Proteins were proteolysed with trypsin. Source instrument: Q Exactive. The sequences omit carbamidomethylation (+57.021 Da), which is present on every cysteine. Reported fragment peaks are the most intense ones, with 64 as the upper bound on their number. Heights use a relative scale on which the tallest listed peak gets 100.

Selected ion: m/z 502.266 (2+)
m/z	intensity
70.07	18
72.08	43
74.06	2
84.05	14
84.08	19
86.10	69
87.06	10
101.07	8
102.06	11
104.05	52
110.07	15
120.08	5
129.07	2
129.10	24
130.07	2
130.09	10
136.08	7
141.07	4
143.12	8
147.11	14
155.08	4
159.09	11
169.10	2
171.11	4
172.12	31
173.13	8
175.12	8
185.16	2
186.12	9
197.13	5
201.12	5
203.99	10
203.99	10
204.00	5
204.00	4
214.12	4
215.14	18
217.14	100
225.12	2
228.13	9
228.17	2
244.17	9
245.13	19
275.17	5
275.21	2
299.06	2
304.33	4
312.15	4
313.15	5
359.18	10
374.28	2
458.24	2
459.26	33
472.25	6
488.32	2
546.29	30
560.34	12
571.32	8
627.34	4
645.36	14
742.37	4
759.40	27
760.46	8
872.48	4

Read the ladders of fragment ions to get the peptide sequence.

The precursor at m/z 502.266 with charge 2+ has a neutral mass of 1002.517 Da.

y series, read from the C-terminus, beginning at water plus a proton (19.018):
y1 147.11: +128.09 = K
y ion 275.17: +128.06 = perhaps Q, or A + G (order unknown)
y ion 459.26: +184.09 = perhaps P + S (order unknown)
y ion 546.29: +87.03 = S
y ion 645.36: +99.07 = V
y ion 759.40: +114.04 = N
y ion 872.48: +113.08 = L/I
The last y ion falls 131.04 short of MH+, which corresponds to M

For the b series, read from the N-terminus and start from a proton (1.007):
b2 245.13: +244.12 = perhaps F + P, or L/I + M (order unknown)
b3 359.18: +114.05 = N

Result: MLNVS[184.09 Da][128.06 Da]K, incomplete where a mass is shown. Any L could be I.

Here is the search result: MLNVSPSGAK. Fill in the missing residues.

Gap 184.09 -> PS (184.085)
Gap 128.06 -> GA (128.059)
The whole peptide comes to 1002.517 Da, against 1002.517 measured.

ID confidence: confident
Fragment ions:
| m/z | ion |
|---|---|
| 217.14 | a2 |
| 86.10 | L/I immonium |
| 104.05 | M immonium |
| 72.08 | V immonium |
| 459.26 | y5 |
| 546.29 | y6 |
| 759.40 | y8 |
| 129.10 | y1-H2O |
| 245.13 | b2 |
| 84.08 | K-NH3 immonium |
| 70.07 | P immonium |
| 147.11 | y1 |
| 645.36 | y7 |
| 359.18 | b3 |
| 87.06 | N immonium |
| 130.09 | y1-NH3 |
| 186.12 | internal NV-CO |
| 228.13 | internal LN |
| 101.07 | internal GA-CO |
| 313.15 | internal PSGA |
| 201.12 | y2-NH3 |
| 275.17 | y3 |
| 742.37 | y8-NH3 |
| 214.12 | internal NV |
| 872.48 | y9 |
| 627.34 | y7-H2O |
| 129.07 | internal GA |